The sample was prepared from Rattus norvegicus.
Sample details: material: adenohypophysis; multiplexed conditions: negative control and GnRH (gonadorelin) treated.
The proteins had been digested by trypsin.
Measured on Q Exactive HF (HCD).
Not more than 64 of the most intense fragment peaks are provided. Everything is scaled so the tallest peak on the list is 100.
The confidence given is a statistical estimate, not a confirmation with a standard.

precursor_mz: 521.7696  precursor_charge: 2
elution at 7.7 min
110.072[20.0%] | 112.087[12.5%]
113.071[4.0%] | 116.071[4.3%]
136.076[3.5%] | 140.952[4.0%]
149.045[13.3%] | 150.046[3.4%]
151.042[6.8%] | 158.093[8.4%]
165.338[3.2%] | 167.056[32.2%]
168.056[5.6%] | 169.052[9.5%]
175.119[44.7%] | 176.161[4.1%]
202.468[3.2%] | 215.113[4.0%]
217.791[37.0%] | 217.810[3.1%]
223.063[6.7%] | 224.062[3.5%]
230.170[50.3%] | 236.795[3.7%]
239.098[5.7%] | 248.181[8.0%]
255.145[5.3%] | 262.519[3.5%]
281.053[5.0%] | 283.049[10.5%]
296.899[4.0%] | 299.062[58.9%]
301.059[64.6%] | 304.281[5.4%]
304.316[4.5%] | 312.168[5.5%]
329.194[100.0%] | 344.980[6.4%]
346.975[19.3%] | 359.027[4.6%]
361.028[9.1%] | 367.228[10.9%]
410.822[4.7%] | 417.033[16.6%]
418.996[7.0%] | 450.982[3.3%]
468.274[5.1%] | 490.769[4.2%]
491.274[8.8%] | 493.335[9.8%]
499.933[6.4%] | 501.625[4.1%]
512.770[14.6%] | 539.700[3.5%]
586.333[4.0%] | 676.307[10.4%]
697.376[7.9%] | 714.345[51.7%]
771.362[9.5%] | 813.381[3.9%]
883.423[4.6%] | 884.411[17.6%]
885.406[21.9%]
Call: [TMT6plex]-HTMDGPR
Estimated probability: 80%
Observed mass: 1041.525 Da
What each peak is: 175.119 y1, 329.194 y3, 676.307 y6, 367.228 b1, 468.274 b2, 714.345 b4, 771.362 b5, 158.093 y1-NH3, 255.145 y2-NH3, 312.168 y3-NH3, 512.770 p-H2O++, 110.072 imm. H, 112.087 imm. R-NH3, 230.170 whole tag